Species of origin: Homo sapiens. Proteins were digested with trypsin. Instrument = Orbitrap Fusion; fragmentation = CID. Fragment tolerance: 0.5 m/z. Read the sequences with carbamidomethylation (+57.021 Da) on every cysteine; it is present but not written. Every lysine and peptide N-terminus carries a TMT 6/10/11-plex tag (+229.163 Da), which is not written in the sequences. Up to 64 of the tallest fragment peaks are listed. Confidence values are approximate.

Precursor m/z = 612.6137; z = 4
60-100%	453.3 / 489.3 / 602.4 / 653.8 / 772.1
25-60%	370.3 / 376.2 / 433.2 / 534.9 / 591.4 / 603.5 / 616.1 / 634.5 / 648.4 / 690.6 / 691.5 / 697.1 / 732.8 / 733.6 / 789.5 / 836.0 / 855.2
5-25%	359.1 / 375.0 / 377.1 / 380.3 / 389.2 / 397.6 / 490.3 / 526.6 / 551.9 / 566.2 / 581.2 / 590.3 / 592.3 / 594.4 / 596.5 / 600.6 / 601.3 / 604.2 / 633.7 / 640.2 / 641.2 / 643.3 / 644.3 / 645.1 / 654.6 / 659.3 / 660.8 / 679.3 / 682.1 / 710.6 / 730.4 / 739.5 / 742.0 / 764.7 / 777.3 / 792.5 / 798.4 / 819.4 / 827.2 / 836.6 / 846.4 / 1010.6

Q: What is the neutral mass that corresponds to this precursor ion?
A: The value is 2446.426 Da, the product of (m/z − 1.00728) and 4.

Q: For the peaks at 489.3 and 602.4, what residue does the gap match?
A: That is a gap of 113.1, so it matches leucine or isoleucine (L/I) (residue mass 113.1).

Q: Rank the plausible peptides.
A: EPPSHQYLSLTLLHLLK, 0.99

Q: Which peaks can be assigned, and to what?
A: b1 359.1, y4++ 370.3, y1 376.2, y1 M+1 377.1, b5++ 389.2, b6++ 453.3, y2 489.3, y2 M+1 490.3, b7++ 534.9, y8++ 590.3, b8++ 591.4, y3 602.4, b14+++ 616.1, b4 640.2, b4 M+1 641.2, b15+++ 653.8, y10++ 690.6, y16+++ 697.1, y4 739.5, b11++ 742.0, y11++ 772.1, b5 777.3, b12-H2O++ 789.5, b12++ 798.4, y12++ 836.0, b13++ 855.2

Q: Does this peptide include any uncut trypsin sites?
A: There are none.

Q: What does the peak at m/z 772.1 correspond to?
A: m/z 772.1 = y11++; the last 11 residues (YLSLTLLHLLK), charge 2+.